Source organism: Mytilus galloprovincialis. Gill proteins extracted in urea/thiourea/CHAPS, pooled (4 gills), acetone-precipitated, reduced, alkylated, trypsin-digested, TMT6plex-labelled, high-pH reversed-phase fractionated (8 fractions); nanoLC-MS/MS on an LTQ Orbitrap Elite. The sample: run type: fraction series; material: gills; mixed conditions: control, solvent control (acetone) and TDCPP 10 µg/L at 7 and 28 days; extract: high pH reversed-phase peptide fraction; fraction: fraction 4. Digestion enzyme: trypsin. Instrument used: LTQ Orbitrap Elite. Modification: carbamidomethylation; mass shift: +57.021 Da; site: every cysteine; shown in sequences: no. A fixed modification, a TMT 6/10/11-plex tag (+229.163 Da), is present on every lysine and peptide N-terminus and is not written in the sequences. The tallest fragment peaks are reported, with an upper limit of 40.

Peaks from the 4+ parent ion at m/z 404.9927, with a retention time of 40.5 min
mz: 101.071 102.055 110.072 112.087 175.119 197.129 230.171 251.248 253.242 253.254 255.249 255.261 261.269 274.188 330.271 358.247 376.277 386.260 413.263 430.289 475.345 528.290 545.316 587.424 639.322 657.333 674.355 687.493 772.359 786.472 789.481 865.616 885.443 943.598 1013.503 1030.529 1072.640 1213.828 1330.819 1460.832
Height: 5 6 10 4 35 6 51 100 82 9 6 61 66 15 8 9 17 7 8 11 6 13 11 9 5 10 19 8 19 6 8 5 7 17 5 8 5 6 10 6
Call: KQIDEDRVR
Posterior probability: 99%
Alternatives: none in contention
Monoisotopic mass: 1615.9411 Da
Error: +0.3 ppm
Intensity explained: 39%
Bonds covered: 7 of 8
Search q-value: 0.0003
Precursor neutral mass: 1615.942 Da
Stretches of unproven order: I3-D4
Peak labels:
| m/z | ion |
|---|---|
| 230.171 | tag ion |
| 175.119 | y1 |
| 674.355 | y5 |
| 772.359 | y6-NH3 |
| 943.598 | b4 |
| 274.188 | y2 |
| 528.290 | y4-NH3 |
| 545.316 | y4 |
| 430.289 | y3 |
| 657.333 | y5-NH3 |
| 587.424 | b1 |
| 358.247 | b2(2+) |
| 413.263 | y3-NH3 |
| 687.493 | a2 |
| 1030.529 | y8 |
| 885.443 | y7-NH3 |
| 102.055 | imm E |
| 101.071 | imm Q |
| 1013.503 | y8-NH3 |
| 1072.640 | b5 |
| 112.087 | imm R-NH3 |